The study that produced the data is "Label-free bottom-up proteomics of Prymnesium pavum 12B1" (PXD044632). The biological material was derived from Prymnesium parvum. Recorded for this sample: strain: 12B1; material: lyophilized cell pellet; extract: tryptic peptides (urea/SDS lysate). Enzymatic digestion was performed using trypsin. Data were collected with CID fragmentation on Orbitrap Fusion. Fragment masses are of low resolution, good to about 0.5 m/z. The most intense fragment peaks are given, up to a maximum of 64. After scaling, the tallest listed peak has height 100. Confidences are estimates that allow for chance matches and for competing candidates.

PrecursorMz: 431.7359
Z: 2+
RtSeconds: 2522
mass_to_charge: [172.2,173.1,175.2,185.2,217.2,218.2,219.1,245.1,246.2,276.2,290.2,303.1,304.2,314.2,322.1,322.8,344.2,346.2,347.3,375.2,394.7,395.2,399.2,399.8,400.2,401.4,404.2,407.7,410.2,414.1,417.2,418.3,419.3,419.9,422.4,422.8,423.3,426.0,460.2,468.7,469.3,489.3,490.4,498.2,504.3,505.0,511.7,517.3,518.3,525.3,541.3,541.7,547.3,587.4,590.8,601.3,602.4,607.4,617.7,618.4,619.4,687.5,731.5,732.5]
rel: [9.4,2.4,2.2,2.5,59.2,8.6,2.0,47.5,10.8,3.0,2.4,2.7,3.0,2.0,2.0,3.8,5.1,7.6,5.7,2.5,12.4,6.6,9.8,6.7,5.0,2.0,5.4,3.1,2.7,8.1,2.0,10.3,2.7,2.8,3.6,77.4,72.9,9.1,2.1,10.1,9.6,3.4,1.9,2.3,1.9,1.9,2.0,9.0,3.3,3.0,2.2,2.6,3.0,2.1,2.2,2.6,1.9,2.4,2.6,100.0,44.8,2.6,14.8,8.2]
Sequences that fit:
* MLTLQEK, probability 95%
PTMs: none
Backbone bonds with an ion: 5 of 6
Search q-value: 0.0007
What each peak is: {"y2": 276.2, "y3": 404.2, "y4": 517.3, "y5": 618.4, "y6": 731.5, "b2": 245.1, "b3": 346.2, "b5": 587.4, "y5-17": 601.3, "a2": 217.2, "p-18(2+)": 422.8, "y4 iso1": 518.3, "y5 iso1": 619.4, "y6 iso1": 732.5}